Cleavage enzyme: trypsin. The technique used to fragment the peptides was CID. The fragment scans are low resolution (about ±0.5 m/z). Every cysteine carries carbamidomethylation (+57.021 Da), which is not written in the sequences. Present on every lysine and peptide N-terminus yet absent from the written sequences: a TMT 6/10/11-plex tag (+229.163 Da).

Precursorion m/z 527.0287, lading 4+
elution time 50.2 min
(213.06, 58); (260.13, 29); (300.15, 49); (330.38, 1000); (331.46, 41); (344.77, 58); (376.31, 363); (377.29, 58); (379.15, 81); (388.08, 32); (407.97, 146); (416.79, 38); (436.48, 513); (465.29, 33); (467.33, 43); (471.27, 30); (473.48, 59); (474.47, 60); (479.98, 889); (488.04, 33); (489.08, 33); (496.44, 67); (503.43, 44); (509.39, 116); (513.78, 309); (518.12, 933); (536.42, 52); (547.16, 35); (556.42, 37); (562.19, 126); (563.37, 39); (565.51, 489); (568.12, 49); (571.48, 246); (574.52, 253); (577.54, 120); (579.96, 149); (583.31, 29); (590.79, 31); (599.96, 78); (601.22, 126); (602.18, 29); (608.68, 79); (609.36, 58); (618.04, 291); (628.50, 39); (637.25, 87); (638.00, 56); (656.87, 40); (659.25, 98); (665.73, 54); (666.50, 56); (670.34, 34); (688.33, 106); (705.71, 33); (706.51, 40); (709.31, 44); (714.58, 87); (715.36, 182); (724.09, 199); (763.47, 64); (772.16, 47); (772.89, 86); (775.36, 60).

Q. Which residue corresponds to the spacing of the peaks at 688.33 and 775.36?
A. Here the gap is 87.03, a match for serine (S) with its residue mass of 87.03.

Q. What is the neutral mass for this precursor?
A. The m/z less the proton mass (1.00728), all multiplied by 4, is 2104.086 Da.

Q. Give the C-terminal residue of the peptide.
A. Residue: lysine (K).

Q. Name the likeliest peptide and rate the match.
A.
- EELSSGDSLSPDPWK [99%]

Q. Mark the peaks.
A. y3++ = 330.38, b8++ = 518.12, y6++ = 479.98, y5++ = 436.48, b9-H2O++ = 565.51, y1 = 376.31, b10++ = 618.04, b9++ = 574.52, b12++ = 724.09, y8++ = 579.96, b3 = 601.22, y2 = 562.19, b4 = 688.33, y3 = 659.25, y9++ = 637.25, b5 = 775.36, y1 13C = 377.29, y11++ = 709.31, y2 13C = 563.37, b2 = 488.04, b3 13C = 602.18

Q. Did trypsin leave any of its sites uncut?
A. There are none.

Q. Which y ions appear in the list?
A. y1, y2, y3, y5, y6, y8, y9 and y11.